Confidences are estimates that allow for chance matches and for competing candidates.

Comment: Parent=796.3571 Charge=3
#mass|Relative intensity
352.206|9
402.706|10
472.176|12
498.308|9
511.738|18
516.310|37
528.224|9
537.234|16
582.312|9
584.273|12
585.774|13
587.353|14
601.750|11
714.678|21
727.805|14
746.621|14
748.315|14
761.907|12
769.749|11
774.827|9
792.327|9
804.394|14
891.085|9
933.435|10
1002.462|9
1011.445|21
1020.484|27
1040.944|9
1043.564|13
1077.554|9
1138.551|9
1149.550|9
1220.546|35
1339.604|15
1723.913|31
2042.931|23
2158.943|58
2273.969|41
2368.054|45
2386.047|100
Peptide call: IN[+0.9840]HC[+57.0215]RFDEFFSEGC[+57.0215]APGSKK (95%)
Chemical formula: C103H151N29O33S2
Share of listed intensity explained: 43%
Backbone bonds with an ion: 10 of 19
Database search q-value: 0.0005
Protein's organism: Homo sapiens
Fragment matches:
| m/z | ion |
|---|---|
| 516.310 | y5 |
| 587.353 | y6 |
| 804.394 | y8 |
| 402.706 | y8++ |
| 933.435 | y9 |
| 1020.484 | y10 |
| 584.273 | y11++ |
| 1011.445 | y17++ |
| 2158.943 | y18 |
| 2273.969 | y19 |
| 537.234 | b8++ |
| 727.805 | b11++ |
| 792.327 | b12++ |
| 498.308 | y5-H2O |
| 1002.462 | y10-H2O |
| 1149.550 | y11-H2O |
| 528.224 | b8-H2O++ |
| 601.750 | b9-H2O++ |

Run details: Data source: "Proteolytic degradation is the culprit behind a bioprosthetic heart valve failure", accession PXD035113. Species of origin: Homo sapiens. Digestion protease: trypsin. The mass spectrometer used for acquisition was maXis.